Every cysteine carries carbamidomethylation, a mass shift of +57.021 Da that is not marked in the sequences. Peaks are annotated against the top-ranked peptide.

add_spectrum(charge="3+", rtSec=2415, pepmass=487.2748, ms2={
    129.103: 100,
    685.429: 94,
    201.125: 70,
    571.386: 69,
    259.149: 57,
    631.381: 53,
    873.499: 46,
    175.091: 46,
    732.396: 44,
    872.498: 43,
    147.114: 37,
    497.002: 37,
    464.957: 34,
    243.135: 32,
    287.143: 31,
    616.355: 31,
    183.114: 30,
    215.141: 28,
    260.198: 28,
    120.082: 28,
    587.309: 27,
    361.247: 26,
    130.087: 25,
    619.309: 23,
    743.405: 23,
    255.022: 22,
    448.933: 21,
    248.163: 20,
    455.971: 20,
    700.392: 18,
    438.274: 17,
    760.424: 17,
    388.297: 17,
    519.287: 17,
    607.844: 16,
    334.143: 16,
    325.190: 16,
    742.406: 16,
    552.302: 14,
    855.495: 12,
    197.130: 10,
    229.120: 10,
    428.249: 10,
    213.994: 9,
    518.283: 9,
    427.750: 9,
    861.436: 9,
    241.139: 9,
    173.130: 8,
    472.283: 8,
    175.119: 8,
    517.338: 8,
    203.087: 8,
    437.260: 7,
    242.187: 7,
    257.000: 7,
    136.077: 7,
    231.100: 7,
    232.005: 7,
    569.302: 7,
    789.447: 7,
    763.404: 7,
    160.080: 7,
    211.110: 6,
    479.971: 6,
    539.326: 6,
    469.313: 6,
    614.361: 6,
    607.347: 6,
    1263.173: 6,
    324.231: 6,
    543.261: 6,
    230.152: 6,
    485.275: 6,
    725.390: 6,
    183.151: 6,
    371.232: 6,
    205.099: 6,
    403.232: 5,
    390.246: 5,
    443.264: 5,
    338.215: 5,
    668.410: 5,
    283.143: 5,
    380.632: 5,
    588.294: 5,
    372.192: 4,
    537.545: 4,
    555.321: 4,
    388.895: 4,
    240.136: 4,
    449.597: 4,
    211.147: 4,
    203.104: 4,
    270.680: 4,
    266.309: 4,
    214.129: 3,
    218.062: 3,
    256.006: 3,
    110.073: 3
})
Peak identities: 147.114 [y1 +K], 260.198 [y2 +L], 388.297 [y3 +K], 517.338 [y4 +E], 631.381 [y5 +N], 760.424 [y6 +E], 437.260 [y7^2 +L], 552.302 [y9^2 +TE], 616.355 [y10^2 +K], 448.933 [y11^3 +L], 229.120 [b2 +DL], 587.309 [b5 +KTE], 700.392 [b6 +L], 129.103 [y1-H2O], 130.087 [y1-NH3], 242.187 [y2-H2O], 614.361 [y5-NH3], 742.406 [y6-H2O], 743.405 [y6-NH3], 855.495 [y7-H2O], 428.249 [y7-H2O^2], 607.347 [y10-H2O^2], 607.844 [y10-NH3^2], 211.110 [b2-H2O], 569.302 [b5-H2O], 201.125 [a2], 371.232 [int. EKL], 372.192 [int. NEK], 472.283 [int. LKTE], 485.275 [int. NEKL]
Assignment: DLKTELENEKLK (confidence 99%)
Mods: none; Intensity explained: 36%; Bond coverage: 10 of 11; Taxon: Homo sapiens; Stretches of unproven order: T4-E5

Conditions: Taxonomy: Homo sapiens. The proteins were cleaved with trypsin. Fragmentation mode: HCD.